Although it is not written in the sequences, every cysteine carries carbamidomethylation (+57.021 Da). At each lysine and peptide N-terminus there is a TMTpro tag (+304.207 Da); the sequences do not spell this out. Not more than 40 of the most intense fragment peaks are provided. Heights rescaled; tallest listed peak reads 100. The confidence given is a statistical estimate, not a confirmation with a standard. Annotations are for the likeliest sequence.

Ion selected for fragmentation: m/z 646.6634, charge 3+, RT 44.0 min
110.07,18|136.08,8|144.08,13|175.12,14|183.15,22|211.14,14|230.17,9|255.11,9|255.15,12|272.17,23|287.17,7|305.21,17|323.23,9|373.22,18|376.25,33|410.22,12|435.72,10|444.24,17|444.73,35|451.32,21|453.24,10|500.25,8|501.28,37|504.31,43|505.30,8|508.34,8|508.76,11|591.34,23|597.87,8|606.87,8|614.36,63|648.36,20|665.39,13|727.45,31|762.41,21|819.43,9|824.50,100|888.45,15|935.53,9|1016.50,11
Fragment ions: 175.12 = y1, 183.15 = int(PL-CO), 211.14 = int(PL), 255.15 = y2-NH3, 272.17 = y2, 305.21 = whole tag, 373.22 = y3, 376.25 = b1, 501.28 = y4, 504.31 = b2, 591.34 = b3, 614.36 = y5, 648.36 = b4, 727.45 = y6, 762.41 = b5, 819.43 = b6, 824.50 = y7, 888.45 = b7-H3PO4, 935.53 = y8-NH3, 1016.50 = b8-H3PO4
Sequence: AQSGNGS[+79.9663]QPLLQTPR (confident)
Modified residues: phosphorylation on S7
Calculated mass: 1936.9692 Da
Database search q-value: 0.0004
From protein: Protein sprouty homolog 2 (SPRY2, O43597)
Position in protein: 5-19
Measured neutral mass: 1936.968 Da
Order not shown by the fragments: S7-Q8

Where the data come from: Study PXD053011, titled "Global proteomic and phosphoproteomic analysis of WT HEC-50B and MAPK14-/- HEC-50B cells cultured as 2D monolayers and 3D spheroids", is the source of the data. organism=Homo sapiens. Sample details: strain: HEC-50B; material: cells; time: 12 days culture; extract: phosphopeptides (Fe-NTA enrichment); mixed conditions: wild type and MAPK14 knockout, 2D monolayer and 3D spheroid; fraction: 2. Protein cleavage by trypsin. Instrument used: Orbitrap Exploris 480. Fragmentation used: HCD.